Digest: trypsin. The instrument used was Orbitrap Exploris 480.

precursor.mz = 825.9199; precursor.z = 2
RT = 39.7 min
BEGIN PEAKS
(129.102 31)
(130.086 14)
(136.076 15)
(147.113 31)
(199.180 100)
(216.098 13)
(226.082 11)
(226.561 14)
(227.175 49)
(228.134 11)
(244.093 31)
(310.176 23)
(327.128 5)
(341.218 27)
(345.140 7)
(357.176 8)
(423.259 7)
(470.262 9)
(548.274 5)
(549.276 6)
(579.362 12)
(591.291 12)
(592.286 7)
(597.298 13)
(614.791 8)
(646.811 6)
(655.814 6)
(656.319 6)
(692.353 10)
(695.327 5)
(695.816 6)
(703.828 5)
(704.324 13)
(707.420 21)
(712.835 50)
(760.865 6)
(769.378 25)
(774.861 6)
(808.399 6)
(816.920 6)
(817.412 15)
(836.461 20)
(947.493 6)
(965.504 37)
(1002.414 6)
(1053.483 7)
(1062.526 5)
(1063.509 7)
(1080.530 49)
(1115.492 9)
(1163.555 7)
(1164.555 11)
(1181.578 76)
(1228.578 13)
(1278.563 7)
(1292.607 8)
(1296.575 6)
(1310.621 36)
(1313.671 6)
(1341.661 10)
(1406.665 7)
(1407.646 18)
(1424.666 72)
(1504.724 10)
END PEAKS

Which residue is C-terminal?
K, that is, lysine.

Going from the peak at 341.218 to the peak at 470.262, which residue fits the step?
With a residue mass of 129.043, glutamate (E) matches the gap of 129.044.

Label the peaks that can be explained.
a2: 199.180
y9: 1181.578
y11: 1424.666
y11²⁺: 712.835
b2: 227.175
y8: 1080.530
y7: 965.504
y10: 1310.621
y1-H2O: 129.102
int NE: 244.093
y1: 147.113
b3: 341.218
y12²⁺: 769.378
y2: 310.176
y5: 707.420
y6: 836.461
y11-NH3: 1407.646
prec-NH3²⁺: 817.412
immonium Y: 136.076
y1-NH3: 130.086
y11-NH3²⁺: 704.324
int NE-CO: 216.098
b10: 1228.578
y9²⁺: 591.291
y4: 579.362
int LN: 228.134
int NE-H2O: 226.082
y9-NH3: 1164.555
b11: 1341.661
b12: 1504.724
b4: 470.262
y10-H2O: 1292.607
int LNE: 357.176
b10²⁺: 614.791
y8-NH3: 1063.509
y3: 423.259
int NET: 345.140
y11-H2O: 1406.665
a11: 1313.671
y7-H2O: 947.493
y12-NH3²⁺: 760.865
y10²⁺ 13C: 656.319
y10²⁺: 655.814
y10-H2O²⁺: 646.811
prec-H2O²⁺: 816.920
int NET-H2O: 327.128
y11-H2O²⁺: 703.828
y8-H2O: 1062.526

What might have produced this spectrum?
1) LLNETDEEQRLYK | 0.99